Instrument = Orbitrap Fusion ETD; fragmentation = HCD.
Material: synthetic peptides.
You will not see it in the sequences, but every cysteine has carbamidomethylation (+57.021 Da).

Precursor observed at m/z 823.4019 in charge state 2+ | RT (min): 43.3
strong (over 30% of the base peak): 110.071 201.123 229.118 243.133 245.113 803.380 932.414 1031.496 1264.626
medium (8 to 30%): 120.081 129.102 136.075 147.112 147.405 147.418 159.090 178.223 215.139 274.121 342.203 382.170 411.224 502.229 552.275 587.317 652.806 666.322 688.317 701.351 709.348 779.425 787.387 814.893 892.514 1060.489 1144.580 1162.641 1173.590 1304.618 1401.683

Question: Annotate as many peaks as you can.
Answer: 110.071 imm(H), 201.123 a2, 229.118 b2, 245.113 y2, 274.121 int LC, 342.203 b3, 382.170 y3, 502.229 b4, 552.275 y5, 652.806 y11++, 666.322 y6, 701.351 b12++, 709.348 y12++, 803.380 y7, 814.893 parent-NH3++, 932.414 y8, 1031.496 y9, 1144.580 y10, 1264.626 b11, 1304.618 y11, 1401.683 b12

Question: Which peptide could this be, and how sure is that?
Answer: DILCLVEHNGIHPE
ID confidence: 99%
Also possible: -

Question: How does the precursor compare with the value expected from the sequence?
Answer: Against the calculated m/z of 823.4038, the error is -2.3 ppm.